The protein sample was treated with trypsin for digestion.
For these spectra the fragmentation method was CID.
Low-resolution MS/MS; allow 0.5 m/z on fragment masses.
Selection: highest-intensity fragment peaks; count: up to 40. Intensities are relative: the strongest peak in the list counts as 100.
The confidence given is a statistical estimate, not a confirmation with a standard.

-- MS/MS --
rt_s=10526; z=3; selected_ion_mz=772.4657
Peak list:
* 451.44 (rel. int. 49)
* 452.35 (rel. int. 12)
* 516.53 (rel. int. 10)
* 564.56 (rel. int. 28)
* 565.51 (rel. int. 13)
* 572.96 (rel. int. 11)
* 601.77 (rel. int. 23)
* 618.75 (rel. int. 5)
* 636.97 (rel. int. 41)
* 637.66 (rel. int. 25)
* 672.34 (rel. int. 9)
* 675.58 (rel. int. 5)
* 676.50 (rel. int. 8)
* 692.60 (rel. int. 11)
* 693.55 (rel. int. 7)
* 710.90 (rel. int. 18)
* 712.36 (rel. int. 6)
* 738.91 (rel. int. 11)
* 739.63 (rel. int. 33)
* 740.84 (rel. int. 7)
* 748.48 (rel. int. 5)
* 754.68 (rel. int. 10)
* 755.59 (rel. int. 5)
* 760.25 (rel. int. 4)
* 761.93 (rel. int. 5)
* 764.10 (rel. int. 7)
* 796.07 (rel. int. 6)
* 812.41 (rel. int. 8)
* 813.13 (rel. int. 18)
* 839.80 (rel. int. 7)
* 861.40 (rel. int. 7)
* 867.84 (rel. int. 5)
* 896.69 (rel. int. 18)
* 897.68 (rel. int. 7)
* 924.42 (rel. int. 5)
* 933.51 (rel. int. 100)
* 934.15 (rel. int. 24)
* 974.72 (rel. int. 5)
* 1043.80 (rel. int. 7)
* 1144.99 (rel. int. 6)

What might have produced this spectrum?
(+304.21)-TIWGVLGLGAFGFQLK(+304.21)
Reliability: 99%
Not ruled out: none close

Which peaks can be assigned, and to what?
451.44 [y1]; 452.35 [y1 iso1]; 516.53 [b7 2+]; 564.56 [y2]; 565.51 [y2 iso1]; 572.96 [b8 2+]; 601.77 [b9 2+]; 636.97 [b10 2+]; 675.58 [y3-NH3]; 692.60 [y3]; 710.90 [b11 2+]; 738.91 [b12 2+]; 812.41 [b13 2+]; 896.69 [y5]; 897.68 [y5 iso1]; 933.51 [b15 2+]; 974.72 [b6]; 1043.80 [y6]